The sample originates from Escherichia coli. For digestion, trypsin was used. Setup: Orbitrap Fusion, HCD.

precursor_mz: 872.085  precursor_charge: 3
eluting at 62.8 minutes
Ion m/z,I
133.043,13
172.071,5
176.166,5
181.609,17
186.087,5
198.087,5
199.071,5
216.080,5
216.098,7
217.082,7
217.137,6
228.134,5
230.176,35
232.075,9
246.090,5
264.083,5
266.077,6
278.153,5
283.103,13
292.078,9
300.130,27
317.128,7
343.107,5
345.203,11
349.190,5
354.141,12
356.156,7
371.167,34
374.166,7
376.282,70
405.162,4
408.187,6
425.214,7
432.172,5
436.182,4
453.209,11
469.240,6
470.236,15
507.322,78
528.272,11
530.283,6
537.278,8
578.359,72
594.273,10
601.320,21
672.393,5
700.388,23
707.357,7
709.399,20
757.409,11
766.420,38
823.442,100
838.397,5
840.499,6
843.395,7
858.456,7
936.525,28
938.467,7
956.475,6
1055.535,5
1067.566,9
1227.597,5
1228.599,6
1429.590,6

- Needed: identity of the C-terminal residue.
  Lysine, symbol K.

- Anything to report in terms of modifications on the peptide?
  Yep: carbamidomethylation on C16 and a TMT 6/10/11-plex tag on K24.

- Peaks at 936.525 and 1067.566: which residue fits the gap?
  The gap comes to 131.041. The residue that fits is methionine (M), residue mass 131.040.

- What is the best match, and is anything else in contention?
  NGQAVGTNTIGSSEAC(cam)MLGGMAMK(tmt) (prob. 99%)

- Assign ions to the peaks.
  133.043	imm C(cam)
172.071	b2
186.087	int. GQ
198.087	int. TN-H2O
199.071	int. SE-H2O
216.098	int. TN
217.082	int. SE
228.134	int. AVG
232.075	int. AC(cam)
246.090	int. GGM
264.083	int. C(cam)M-CO
283.103	b3-NH3
292.078	int. C(cam)M
300.130	b3
317.128	int. GGMA
354.141	b4-NH3
371.167	b4
374.166	int. GTNT
376.282	y1
405.162	int. C(cam)ML
453.209	b5-NH3
470.236	b5
507.322	y2
578.359	y3
709.399	y4
766.420	y5
823.442	y6
843.395	b9
936.525	y7
938.467	b10-H2O
956.475	b10
1067.566	y8
1227.597	y9
1228.599	y9 isotope

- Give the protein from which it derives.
  Glutamate decarboxylase alpha (gadA, P58228), residues 115 to 138 (shared; other genes: 1).

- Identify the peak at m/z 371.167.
  At m/z 371.167: b4, corresponding to the first 4 residues (NGQA), charge 1+.